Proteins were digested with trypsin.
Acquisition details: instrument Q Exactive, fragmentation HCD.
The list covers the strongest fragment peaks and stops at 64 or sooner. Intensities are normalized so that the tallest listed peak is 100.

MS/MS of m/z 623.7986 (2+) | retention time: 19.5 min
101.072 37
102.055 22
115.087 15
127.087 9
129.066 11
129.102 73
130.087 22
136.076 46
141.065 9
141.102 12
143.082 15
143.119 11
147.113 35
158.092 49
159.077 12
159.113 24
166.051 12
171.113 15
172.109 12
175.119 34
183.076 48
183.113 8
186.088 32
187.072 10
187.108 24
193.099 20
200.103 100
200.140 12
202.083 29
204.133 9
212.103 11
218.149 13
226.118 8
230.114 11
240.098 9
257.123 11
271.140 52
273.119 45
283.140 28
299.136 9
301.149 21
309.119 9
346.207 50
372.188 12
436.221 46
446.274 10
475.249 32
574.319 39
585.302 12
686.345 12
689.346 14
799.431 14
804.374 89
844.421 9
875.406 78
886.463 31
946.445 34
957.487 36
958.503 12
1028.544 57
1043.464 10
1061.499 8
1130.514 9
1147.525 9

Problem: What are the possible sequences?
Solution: VSNAADDVEGAAK
Certainty: 0.99

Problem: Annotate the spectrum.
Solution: y1 (147.113), y2 (218.149), y4 (346.207), y5 (475.249), y6 (574.319), y7 (689.346), y8 (804.374), y9 (875.406), y10 (946.445), y12 (1147.525), b2 (187.108), b3 (301.149), b4 (372.188), y1-H2O (129.102), y1-NH3 (130.087), y2-H2O (200.140), y11-NH3 (1043.464), b3-H2O (283.140), a2 (159.113), internal GAA (200.103), internal NAA (257.123), internal SNA (273.119), immonium E (102.055)

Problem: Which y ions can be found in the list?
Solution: y1, y2, y4, y5, y6, y7, y8, y9, y10 and y12.

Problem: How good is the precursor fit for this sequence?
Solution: Compared with the calculated m/z (623.7991), the error amounts to -0.9 ppm.